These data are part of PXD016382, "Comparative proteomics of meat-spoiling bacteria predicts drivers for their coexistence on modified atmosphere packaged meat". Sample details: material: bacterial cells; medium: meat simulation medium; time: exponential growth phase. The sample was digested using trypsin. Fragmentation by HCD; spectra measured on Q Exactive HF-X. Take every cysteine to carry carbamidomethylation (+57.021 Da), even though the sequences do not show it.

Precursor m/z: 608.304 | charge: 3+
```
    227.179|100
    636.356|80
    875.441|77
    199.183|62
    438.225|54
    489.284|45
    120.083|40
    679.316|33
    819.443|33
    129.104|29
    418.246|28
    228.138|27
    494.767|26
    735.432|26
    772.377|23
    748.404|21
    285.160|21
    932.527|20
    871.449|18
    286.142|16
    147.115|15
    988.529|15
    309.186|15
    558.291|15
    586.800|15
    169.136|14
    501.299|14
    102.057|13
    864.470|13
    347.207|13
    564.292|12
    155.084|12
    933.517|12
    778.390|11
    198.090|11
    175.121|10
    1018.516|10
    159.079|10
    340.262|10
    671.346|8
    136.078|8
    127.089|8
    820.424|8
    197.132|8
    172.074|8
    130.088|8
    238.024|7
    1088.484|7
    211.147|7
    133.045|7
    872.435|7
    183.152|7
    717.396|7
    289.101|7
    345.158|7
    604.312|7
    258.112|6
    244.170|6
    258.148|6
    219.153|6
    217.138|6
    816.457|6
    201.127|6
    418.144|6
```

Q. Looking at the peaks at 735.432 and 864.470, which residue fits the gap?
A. Here the gap is 129.038, a match for glutamate (E) with its residue mass of 129.043.

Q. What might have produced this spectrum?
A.
#1 INVNTECQEVFAAATR | 99%

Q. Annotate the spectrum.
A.
- Imm-E, 102.057
- Imm-F, 120.083
- Imm-C(cam), 133.045
- y1, 175.121
- b2, 228.138
- y3, 347.207
- ECQ internal, 418.144
- y4, 418.246
- y5, 489.284
- y6, 636.356
- b6, 671.346
- y7, 735.432
- y8, 864.470
- b9, 1088.484
Further peaks fit a co-eluting peptide: LILPVDSVCAK, 2+, precursor 607.85. Ions: y1 147.115, b2 227.179, b3 340.262, y5 564.292, y6 679.316, y7 778.390, y8 875.441, y9 988.529